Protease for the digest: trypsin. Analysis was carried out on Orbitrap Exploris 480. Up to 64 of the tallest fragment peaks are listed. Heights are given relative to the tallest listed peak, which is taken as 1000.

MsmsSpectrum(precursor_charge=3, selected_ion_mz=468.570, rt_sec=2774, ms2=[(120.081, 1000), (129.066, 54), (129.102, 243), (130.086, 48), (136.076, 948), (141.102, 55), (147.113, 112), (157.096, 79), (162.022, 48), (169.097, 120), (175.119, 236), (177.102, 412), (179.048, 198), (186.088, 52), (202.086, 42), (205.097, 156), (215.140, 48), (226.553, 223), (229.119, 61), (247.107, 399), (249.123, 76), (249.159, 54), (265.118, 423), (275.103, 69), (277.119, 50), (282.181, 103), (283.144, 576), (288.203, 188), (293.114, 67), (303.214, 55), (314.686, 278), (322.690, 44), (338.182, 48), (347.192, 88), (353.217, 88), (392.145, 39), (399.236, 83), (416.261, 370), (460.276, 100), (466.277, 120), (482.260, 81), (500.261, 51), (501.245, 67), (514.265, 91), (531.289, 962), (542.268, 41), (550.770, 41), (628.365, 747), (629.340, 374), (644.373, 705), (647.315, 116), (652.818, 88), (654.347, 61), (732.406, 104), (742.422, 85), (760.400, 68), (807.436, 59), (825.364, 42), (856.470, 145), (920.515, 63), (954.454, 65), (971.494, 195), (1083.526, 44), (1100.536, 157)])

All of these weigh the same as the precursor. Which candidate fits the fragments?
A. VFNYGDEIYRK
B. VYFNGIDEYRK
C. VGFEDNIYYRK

C = VGFEDNIYYRK. Totals of matched b and y ions: 4 for A, 4 for B and 11 for C.

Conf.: 99%
Peaks accounted for: imm. F at 120.081; a2 at 129.102; y1-NH3 at 130.086; imm. Y at 136.076; y1 at 147.113; b2 at 157.096; y2 at 303.214; int. FED at 392.145; y3 at 466.277; y8²⁺ at 550.770; y4 at 629.340; y10²⁺ at 652.818; y5 at 742.422; y6 at 856.470; y7 at 971.494; y8 at 1100.536